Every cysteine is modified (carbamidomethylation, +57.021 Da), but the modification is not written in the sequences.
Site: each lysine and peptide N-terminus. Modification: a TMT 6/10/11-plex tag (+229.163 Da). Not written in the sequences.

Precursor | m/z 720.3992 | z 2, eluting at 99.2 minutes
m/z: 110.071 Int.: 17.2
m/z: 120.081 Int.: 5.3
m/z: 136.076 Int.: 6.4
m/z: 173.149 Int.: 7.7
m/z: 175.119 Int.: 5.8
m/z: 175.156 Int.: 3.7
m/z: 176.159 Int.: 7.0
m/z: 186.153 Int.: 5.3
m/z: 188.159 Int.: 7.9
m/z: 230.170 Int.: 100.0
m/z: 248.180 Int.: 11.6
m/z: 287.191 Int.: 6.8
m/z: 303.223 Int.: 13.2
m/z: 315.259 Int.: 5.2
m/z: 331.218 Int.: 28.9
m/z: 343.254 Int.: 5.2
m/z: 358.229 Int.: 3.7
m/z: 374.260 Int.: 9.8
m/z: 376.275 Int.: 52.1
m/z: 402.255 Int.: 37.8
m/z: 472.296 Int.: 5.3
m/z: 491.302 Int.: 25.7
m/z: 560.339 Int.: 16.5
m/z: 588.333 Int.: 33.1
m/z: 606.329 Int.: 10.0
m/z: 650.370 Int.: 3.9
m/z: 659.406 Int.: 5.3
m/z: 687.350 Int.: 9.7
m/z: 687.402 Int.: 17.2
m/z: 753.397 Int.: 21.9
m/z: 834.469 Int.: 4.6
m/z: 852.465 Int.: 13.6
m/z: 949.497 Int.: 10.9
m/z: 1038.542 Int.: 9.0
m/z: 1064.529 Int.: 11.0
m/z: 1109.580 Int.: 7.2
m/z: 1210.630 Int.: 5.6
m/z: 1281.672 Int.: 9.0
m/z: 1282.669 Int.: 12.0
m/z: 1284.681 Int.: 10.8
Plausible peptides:
#1 TAWVFDDK (firm, 99%)
Modifications: only the fixed ones
Chemical formula: C62[13C]8H104N12[15N]2O18
Theoretical neutral mass: 1438.7862 Da
Precursor error: -1.6 ppm
Intensity explained: 74%
Order not fixed by the main ion series: none
Marked peaks:
imm. F: 120.08
intact tag: 230.17
a1: 303.22
b1: 331.22
a2: 374.26
y1: 376.28
b2: 402.26
y2: 491.30
a3: 560.34
b3: 588.33
y3: 606.33
a4: 659.41
b4: 687.40
y4: 753.40
b5: 834.47
y5: 852.47
b6: 949.50
y6: 1038.54
b7: 1064.53
y7: 1109.58

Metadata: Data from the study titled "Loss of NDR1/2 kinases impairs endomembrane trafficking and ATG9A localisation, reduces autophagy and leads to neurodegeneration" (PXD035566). The sample material stems from Mus musculus. Conditions of this sample: strain: C57BL/6J background; material: hippocampus; time: postnatal day 20; extract: total proteome (phospho-enrichment flow-through), high-pH reversed-phase fraction; tmt mix: 5 control and 5 Ndr1/2 double knockout hippocampi; fraction: high-pH fraction 4. Enzyme used for proteolysis: trypsin. Instrument: Orbitrap Eclipse; fragmentation: HCD.